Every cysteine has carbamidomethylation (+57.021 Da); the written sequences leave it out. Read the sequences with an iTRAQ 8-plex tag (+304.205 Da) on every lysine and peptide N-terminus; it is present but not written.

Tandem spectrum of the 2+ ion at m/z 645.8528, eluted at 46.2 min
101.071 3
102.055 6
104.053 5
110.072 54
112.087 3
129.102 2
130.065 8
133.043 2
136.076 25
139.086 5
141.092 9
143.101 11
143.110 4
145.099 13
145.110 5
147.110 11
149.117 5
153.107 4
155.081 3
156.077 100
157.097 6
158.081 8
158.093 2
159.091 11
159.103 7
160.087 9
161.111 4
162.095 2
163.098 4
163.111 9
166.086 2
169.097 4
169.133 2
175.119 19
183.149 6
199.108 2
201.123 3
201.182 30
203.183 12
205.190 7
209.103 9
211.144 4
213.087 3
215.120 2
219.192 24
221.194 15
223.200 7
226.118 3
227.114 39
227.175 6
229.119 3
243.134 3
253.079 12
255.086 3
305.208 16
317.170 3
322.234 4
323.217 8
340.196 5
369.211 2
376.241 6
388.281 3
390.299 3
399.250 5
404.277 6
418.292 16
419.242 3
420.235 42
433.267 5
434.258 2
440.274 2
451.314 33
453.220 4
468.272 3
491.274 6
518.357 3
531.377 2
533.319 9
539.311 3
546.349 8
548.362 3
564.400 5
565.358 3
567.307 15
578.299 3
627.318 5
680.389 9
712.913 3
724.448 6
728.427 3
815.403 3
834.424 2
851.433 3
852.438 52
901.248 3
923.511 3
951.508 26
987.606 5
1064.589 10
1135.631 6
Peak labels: y1 +H 156.077 | y2 +A 227.114 | y3 +I 340.196 | b1 +D 420.235 | b2 +F 567.307 | b3 +L 680.389 | b5 +GD 852.438 | b6 +V 951.508 | b7 +I 1064.589 | b8 +A 1135.631 | y2-H2O 209.103 | b5-H2O 834.424 | a2 539.311 | a6 923.511 | imm(H) 110.072
First choice: DFLGDVIAH (99%)
Modified residues: only the fixed ones
Formula: C52[13C]7H91N14[15N]O17
Share of listed intensity explained: 40%
Bonds covered: 7 of 8
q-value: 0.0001
Taxon: Penaeus vannamei
Measured neutral mass: 1289.691 Da
Peptide ends: one end was not made by the enzyme

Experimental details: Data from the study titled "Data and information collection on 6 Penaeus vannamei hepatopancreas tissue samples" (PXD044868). This one is from Penaeus vannamei. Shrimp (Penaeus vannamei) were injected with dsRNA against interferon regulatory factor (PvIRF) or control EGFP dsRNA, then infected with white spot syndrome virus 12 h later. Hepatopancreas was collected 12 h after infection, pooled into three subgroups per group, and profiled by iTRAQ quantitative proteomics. Protease for the digest: trypsin. Spectra were acquired on Q Exactive HF.